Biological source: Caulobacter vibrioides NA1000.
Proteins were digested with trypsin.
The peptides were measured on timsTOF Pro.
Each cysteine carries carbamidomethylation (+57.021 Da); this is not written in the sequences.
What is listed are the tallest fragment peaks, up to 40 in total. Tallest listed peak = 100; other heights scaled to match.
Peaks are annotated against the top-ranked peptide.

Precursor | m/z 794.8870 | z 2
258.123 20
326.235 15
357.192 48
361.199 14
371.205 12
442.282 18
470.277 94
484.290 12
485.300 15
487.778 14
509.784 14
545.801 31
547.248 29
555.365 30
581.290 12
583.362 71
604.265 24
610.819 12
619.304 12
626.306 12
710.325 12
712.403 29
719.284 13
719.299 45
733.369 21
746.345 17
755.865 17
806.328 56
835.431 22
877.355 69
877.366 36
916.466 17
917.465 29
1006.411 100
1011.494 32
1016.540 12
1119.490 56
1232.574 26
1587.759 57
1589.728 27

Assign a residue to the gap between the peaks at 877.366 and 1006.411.
The observed gap, 129.045, agrees with the residue mass of glutamate (E), 129.043.

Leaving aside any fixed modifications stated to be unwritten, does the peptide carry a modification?
The answer is no.

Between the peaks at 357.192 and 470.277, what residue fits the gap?
The gap amounts to 113.085; the matching residue is leucine or isoleucine (L/I) at residue mass 113.084.

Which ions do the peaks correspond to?
internal AW = 258.123; b3 = 357.192; internal AWL = 371.205; a4 = 442.282; b4 = 470.277; internal AWLI = 484.290; y5 = 547.248; a5 = 555.365; b5 = 583.362; y6 = 604.265; b6 = 712.403; y7 = 719.299; y8 = 806.328; y9 = 877.366; y10 = 1006.411; y11 = 1119.490; y12 = 1232.574

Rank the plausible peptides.
VAWLIEASDGAEDGR
Match probability: 99%
Could also be: none

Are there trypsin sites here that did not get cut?
No, none.

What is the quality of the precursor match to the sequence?
The calculated m/z comes out at 794.8837, for an error of +4.1 ppm.

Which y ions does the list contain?
y5, y6, y7, y8, y9, y10, y11 and y12.

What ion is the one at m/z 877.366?
m/z 877.366 is identified as y9, representing the last 9 residues (ASDGAEDGR), charge 1+.